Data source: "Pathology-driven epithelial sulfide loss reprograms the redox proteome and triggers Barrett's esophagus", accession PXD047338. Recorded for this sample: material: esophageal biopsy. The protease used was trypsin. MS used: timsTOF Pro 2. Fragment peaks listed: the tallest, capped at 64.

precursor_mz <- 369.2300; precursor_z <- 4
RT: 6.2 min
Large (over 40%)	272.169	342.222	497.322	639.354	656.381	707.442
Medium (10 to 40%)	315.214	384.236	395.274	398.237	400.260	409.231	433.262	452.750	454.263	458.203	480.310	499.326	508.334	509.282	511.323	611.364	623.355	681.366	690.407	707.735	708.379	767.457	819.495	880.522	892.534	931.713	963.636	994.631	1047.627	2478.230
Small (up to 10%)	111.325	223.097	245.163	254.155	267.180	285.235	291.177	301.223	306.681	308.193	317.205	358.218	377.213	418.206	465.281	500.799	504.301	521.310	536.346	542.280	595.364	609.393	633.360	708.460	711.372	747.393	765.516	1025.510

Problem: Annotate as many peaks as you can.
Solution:
  272.169 y2 +PR
  400.260 y3 +K
  497.322 y4 +P
  707.442 y6 +PL
  342.222 b3 +GRK
  639.354 b6 +PAE
  767.457 b7 +K
  384.236 b7^2+
  308.193 internal-PLP

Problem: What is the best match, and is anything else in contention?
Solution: GRKPAEKPLPKPR (confidence 99%)

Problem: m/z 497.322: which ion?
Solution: The peak at m/z 497.322 comes from y4, that is, the last 4 residues (PKPR), charge 1+.

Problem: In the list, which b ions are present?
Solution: b3, b6 and b7.